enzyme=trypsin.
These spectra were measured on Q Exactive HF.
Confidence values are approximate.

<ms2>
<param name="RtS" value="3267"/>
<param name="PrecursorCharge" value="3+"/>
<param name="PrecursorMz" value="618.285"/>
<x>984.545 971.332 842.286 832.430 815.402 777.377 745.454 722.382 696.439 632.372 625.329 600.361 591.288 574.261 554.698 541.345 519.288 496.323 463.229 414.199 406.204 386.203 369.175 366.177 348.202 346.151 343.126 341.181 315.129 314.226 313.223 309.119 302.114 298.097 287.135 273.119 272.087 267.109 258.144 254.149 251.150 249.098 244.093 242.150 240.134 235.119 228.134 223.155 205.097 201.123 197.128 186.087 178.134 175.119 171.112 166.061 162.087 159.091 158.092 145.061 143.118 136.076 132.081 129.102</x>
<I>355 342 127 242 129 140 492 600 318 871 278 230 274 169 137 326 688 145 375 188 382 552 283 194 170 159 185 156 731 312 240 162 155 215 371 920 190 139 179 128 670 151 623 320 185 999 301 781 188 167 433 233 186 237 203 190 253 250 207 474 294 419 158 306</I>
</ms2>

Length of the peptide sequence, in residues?
15 residues in total.

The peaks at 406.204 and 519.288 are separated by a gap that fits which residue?
Subtraction gives 113.084, which matches the residue mass of leucine or isoleucine (L/I) (113.084).

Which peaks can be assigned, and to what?
y1-NH3 = 158.09; immonium W = 159.09; y1 = 175.12; b2 = 302.11; y4 = 406.20; y5 = 519.29; b8^2 = 554.70; y6 = 632.37; y7 = 745.45; b6 = 842.29; b7 = 971.33

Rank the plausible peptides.
DWC[+57.0215]HQDEHLLLSSGR (prob. 0.99)

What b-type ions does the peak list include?
b2, b6, b7 and b8.

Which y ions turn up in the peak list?
y1, y4, y5, y6 and y7.